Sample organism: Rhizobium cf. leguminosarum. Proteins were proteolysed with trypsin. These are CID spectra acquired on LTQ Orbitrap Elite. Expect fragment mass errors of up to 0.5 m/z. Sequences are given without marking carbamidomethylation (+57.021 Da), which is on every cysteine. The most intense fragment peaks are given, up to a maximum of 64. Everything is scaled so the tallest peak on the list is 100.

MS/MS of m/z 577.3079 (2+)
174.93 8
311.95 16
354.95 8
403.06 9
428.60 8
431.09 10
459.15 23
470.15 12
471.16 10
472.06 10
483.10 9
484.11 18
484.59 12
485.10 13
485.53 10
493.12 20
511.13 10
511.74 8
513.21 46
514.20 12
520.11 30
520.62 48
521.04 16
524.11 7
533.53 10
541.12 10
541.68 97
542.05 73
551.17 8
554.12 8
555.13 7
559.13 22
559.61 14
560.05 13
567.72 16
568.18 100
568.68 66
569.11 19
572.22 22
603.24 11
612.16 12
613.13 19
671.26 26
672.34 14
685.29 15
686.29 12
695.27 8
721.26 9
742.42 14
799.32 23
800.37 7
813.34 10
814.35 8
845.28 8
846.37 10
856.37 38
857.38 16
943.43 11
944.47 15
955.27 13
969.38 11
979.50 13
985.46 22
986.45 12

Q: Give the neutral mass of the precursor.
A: In daltons, 1152.601, from (m/z − 1.00728) × 2.

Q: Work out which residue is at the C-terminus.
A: Arginine, i.e. R.

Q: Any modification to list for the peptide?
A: No reportable modification.

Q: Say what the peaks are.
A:
- y1+, 174.93
- y2+, 311.95
- y3+, 459.15
- y4+, 572.22
- y5+, 671.26
- y6+, 742.42
- y7+, 799.32
- y8+, 856.37
- y8++, 428.60
- y9+, 985.46
- y10++, 541.68
- b4+, 354.95
- b6+, 483.10
- b8+, 695.27
- b10+, 979.50
- p-H2O++, 568.18
- y5+ M+1, 672.34
- y7+ M+1, 800.37
- y8+ M+1, 857.38
- y9+ M+1, 986.45

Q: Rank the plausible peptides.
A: APEGGAVLFHR (near certain, 99%)

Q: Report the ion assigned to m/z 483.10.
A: The m/z 483.10 peak is b6+, meaning the first 6 residues (APEGGA), charge 1+.

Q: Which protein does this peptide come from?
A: Peptidase M14 (A4U53_30900, A0A179BFN0, Rhizobium leguminosarum), residues 272 to 282 (not unique: other genes encoding it, 5).

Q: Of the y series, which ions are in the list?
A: y1, y2, y3, y4, y5, y6, y7, y8, y9 and y10.

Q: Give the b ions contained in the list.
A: b4, b6, b8 and b10.